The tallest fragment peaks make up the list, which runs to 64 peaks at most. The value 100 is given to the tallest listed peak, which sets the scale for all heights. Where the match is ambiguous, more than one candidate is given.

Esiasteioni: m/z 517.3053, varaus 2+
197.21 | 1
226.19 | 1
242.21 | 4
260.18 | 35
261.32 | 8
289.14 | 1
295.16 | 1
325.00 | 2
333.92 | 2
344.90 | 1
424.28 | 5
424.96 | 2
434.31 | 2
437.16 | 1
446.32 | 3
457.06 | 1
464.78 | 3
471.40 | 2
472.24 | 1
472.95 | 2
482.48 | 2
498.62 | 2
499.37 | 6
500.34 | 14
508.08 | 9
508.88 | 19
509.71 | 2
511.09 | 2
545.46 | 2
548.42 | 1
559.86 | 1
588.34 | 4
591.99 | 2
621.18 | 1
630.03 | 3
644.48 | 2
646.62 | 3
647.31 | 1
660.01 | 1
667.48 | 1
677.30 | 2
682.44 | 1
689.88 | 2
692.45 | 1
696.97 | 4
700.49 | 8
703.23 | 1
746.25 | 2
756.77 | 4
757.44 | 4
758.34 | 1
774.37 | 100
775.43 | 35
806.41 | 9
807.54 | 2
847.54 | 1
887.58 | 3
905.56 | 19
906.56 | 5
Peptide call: KVNFVADIK 0.99
Modifications: none | Explained intensity: 64% | Bond coverage: 5 of 8 | Measured neutral mass: 1032.596 Da | Stretches of unproven order: N3-F4, A6-D7, I8-K9
Explained peaks: b7 (774.37), y2 (260.18), b7 isotope (775.43), y8 (905.56), y7 (806.41), p-18^2+ (508.08), y8 isotope (906.56), y2-18 (242.21), b5 (588.34), b7-17 (757.44), y4 (446.32), y7 isotope (807.54), y5 (545.46), b7-17 isotope (758.34)

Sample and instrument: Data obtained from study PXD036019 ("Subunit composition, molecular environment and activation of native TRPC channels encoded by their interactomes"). The study covers Mus musculus and Rattus norvegicus. The sample: material: brain plasma membrane-enriched fraction; genotype: wild type; extract: solubilised in ComplexioLyte CL-91. Proteolysis was carried out with trypsin. Expect fragment mass errors of up to 0.5 m/z.